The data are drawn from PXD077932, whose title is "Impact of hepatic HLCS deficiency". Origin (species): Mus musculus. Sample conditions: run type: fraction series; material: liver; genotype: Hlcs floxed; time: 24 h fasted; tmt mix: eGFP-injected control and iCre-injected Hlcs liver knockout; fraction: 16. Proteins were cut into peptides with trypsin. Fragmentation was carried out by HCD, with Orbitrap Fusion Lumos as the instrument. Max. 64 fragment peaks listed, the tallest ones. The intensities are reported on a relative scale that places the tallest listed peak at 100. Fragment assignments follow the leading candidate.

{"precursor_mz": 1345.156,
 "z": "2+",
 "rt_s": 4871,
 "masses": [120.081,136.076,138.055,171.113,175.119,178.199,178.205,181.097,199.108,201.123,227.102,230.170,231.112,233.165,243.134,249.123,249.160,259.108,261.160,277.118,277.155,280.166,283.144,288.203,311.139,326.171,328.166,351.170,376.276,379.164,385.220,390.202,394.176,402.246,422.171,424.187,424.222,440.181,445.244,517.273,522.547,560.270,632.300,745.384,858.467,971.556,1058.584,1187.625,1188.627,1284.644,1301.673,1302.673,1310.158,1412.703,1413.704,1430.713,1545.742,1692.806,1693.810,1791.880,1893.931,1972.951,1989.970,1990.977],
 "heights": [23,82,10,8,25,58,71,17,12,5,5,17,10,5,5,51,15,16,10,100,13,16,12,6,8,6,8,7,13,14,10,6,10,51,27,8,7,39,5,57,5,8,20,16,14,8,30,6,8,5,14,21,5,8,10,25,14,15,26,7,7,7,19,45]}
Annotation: 175.119 [y1 +R], 288.203 [y2 +I], 402.246 [y3 +N], 517.273 [y4 +D], 632.300 [y5 +D], 745.384 [y6 +L], 858.467 [y7 +L], 971.556 [y8 +L], 1058.584 [y9 +S], 1187.625 [y10 +E], 1301.673 [y11 +N], 1430.713 [y12 +E], 1545.742 [y13 +D], 1692.806 [y14 +F], 1791.880 [y15 +V], 1989.970 [y17 +PT], 277.118 [b2 +EF], 440.181 [b3 +Y], 385.220 [y3-NH3], 1284.644 [y11-NH3], 1412.703 [y12-H2O], 1972.951 [y17-NH3], 259.108 [b2-H2O], 422.171 [b3-H2O], 249.123 [a2], 171.113 [internal PT-CO], 181.097 [internal PT-H2O], 199.108 [internal PT], 201.123 [internal TV], 233.165 [internal LF-CO], 249.160 [internal YL-CO], 261.160 [internal LF], 277.155 [internal YL], 283.144 [internal FY-CO], 311.139 [internal FY], 424.222 [internal FYL], 445.244 [internal FPTV], 560.270 [internal PTVFD], 120.081 [imm F], 136.076 [imm Y], 1188.627 [y10+i], 1302.673 [y11+i], 1413.704 [y12-H2O+i], 1693.810 [y14+i]
Candidate peptides:
  EFYLFPTVFDENESLLLDDNIR (confident)
Modifications: none; Elemental formula: C124H181N27O40; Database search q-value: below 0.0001; Protein match: Ceruloplasmin (Cp, Q61147); Protein positions: 572-593; Precursor neutral mass: 2688.297 Da; Order not shown by the fragments: E1-F2, L4-F5, P6-T7